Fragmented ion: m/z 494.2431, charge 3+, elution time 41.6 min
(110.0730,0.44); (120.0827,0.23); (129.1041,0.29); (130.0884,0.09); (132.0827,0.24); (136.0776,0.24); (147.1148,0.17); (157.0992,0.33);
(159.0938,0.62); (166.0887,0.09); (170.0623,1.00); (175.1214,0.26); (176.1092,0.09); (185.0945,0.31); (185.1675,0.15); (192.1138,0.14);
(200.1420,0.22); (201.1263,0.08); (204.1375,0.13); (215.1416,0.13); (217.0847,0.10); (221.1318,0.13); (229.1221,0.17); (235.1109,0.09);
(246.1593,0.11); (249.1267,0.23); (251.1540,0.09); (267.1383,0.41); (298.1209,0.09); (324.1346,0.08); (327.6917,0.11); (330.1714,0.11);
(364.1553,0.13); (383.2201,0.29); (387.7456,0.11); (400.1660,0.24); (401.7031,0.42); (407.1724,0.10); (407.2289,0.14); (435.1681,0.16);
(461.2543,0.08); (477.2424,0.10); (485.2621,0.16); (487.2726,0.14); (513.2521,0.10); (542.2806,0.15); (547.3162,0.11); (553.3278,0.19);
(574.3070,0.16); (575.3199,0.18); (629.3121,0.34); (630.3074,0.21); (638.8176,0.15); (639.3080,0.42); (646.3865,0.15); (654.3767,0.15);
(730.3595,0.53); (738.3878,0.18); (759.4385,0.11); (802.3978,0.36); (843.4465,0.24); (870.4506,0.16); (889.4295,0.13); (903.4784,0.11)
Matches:
1. WQEGHLTSGFYR (confidence 90%)
Modified residues: none | Formula: C68H93N19O19 | Explained intensity: 30% | Protein match: 23S rRNA (Uracil(1939)-C(5))-methyltransferase RlmD (rlmD, A0A9Q3XTB7) | Species: Leuconostoc gasicomitatum | Neutral mass: 1479.707 Da
What each peak is:
immonium H: 110.0730
immonium F: 120.0827
immonium Y: 136.0776
immonium W: 159.0938
y1: 175.1214
b2-17: 298.1209
int EGH: 324.1346
y3: 485.2621
y4: 542.2806
y5: 629.3121
y11-18^2: 638.8176
y11-17^2: 639.3080
y6: 730.3595
y7: 843.4465

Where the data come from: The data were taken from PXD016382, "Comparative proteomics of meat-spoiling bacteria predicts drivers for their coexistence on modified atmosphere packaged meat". The sample: material: bacterial cells; medium: meat simulation medium; time: exponential growth phase. The digestion used trypsin. Measured on Q Exactive HF-X (HCD).